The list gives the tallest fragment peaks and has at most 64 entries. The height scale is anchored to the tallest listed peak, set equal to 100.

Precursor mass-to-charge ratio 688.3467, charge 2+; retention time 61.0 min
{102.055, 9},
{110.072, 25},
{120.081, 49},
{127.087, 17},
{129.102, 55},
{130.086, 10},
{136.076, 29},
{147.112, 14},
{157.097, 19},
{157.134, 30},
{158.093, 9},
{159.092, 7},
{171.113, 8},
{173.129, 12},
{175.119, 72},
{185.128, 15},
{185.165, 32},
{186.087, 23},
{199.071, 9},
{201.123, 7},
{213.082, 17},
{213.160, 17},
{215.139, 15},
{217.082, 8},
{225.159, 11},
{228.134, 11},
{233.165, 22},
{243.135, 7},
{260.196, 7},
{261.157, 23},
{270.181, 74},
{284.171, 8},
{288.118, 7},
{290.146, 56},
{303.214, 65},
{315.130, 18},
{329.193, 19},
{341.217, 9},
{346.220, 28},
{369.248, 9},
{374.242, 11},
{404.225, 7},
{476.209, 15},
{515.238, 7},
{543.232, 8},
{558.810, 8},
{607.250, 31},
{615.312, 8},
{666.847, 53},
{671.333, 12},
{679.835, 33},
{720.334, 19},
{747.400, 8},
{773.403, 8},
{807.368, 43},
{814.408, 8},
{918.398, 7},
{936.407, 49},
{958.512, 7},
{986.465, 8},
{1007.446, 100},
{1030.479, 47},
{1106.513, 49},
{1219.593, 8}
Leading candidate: GVIVAESIMADDR [0.99]
PTMs: none; Elemental formula: C57H98N16O21S; Intensity explained: 53%; Bonds covered: 10 of 12; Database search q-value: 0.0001; Source protein: Vitellogenin domain-containing protein (DPMN_192633, A0A9D4BFA6); Location: 138-150; Protein's organism: Dreissena polymorpha
Peak annotations:
102.055  imm E
129.102  a2
157.097  b2
158.093  y1-17
171.113  int(VA)
173.129  int(SI-28)
175.119  y1
185.165  int(VI-28)
199.071  int(ES-18)
201.123  int(SI)
213.160  int(VI)
217.082  int(ES)
270.181  b3
288.118  int(AES)
290.146  y2
369.248  b4
476.209  y4
607.250  y5
679.835  parent-17(2+)
720.334  y6
807.368  y7
918.398  y8-18
936.407  y8
1007.446  y9
1106.513  y10
1219.593  y11

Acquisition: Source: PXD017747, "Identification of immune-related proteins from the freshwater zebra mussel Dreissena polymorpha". Sample source (organism): Dreissena polymorpha. The proteins underwent trypsin digestion. Source instrument: Q Exactive HF.